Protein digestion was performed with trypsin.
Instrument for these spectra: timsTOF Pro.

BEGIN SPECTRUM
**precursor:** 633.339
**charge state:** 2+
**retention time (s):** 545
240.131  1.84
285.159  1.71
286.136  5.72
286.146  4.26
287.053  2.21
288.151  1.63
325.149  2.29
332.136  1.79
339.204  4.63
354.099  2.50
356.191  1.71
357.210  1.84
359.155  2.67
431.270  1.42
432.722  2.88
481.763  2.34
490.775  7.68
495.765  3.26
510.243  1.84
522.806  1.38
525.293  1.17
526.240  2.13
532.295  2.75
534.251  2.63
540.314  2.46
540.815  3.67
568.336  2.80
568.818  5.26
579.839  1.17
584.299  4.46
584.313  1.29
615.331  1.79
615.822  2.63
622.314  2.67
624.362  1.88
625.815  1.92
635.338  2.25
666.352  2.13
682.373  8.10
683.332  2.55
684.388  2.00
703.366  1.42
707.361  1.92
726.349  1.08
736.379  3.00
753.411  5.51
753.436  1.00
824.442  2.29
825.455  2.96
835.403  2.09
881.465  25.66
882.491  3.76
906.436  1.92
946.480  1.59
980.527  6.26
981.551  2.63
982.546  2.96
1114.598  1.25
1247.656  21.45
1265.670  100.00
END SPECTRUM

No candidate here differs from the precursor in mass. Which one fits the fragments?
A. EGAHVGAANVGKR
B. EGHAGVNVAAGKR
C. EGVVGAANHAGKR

The peptide is EGVVGAANHAGKR (C).

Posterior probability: 99%
Ions assigned: 431.270 y4 | 568.336 y5 +H | 682.373 y6 +N | 753.411 y7 +A | 824.442 y8 +A | 881.465 y9 +G | 980.527 y10 +V | 490.775 y10^2 | 540.314 y11^2 +V | 568.818 y12^2 +G | 286.136 b3 +EGV | 584.299 b7 | 835.403 b9 +NH | 906.436 b10 +A | 736.379 y7-17 | 432.722 y9-17^2 | 1265.670 parent